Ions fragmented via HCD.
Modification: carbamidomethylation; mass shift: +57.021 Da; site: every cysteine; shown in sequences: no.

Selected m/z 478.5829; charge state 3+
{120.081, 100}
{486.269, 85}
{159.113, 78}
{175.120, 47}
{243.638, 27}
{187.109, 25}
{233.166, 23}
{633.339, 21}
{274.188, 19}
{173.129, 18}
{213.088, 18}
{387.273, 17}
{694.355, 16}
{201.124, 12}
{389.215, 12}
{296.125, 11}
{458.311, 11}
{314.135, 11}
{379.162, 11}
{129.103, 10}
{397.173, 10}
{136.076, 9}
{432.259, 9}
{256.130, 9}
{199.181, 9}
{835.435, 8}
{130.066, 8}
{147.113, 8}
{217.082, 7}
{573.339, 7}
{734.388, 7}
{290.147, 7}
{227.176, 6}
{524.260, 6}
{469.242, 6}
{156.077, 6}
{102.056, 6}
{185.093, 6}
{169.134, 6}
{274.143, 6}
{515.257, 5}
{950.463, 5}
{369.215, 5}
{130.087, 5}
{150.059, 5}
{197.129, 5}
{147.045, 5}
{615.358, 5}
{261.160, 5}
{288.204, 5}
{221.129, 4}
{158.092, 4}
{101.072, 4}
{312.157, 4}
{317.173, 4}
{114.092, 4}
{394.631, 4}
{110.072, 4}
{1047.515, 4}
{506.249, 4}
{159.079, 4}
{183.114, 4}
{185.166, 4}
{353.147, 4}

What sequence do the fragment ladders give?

A neutral mass of 1432.727 Da follows from the precursor at m/z 478.5829 with charge 3+.

The y ladder begins at 19.018 (water plus a proton) and is read from the C-terminus:
y1 175.120: +156.102 = R
y2 290.147: +115.027 = D
y3 389.215: +99.068 = V
y4 486.269: +97.054 = P
y5 633.339: +147.070 = F
y6 734.388: +101.049 = T
y7 835.435: +101.047 = T
y8 950.463: +115.028 = D
y9 1047.515: +97.052 = P
How far from the last y ion to MH+? 386.22 = a gap that this step does not resolve

The b series is read from the N-terminus and starts from a proton (1.007):
b2 187.109: +186.102 = a gap, perhaps S + V
b3 274.143: +87.034 = S

From b 274.143, y 1047.515 and the neutral mass: 113.08 = L/I

These steps get as far as <186.102>SLPDTTFPVDR, leaving the gaps open. Any L could be I.

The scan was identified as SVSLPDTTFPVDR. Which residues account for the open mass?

SV weighs 186.100, for the gap of 186.102.
Whole peptide: calculated 1432.720 Da, measured 1432.727.

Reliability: almost certain
Labelled peaks: 175.120 y1; 290.147 y2; 389.215 y3; 486.269 y4; 243.638 y4++; 633.339 y5; 317.173 y5++; 734.388 y6; 835.435 y7; 950.463 y8; 1047.515 y9; 524.260 y9++; 187.109 b2; 274.143 b3; 158.092 y1-NH3; 469.242 y4-NH3; 515.257 y9-H2O++; 256.130 b3-H2O; 369.215 b4-H2O; 159.113 a2; 169.134 int PV-CO; 173.129 int SL-CO; 183.114 int SL-H2O; 185.093 int PD-CO; 197.129 int PV; 201.124 int SL; 213.088 int PD; 217.082 int DT; 296.125 int PDT-H2O; 312.157 int PVD; 314.135 int PDT; 120.081 imm(F)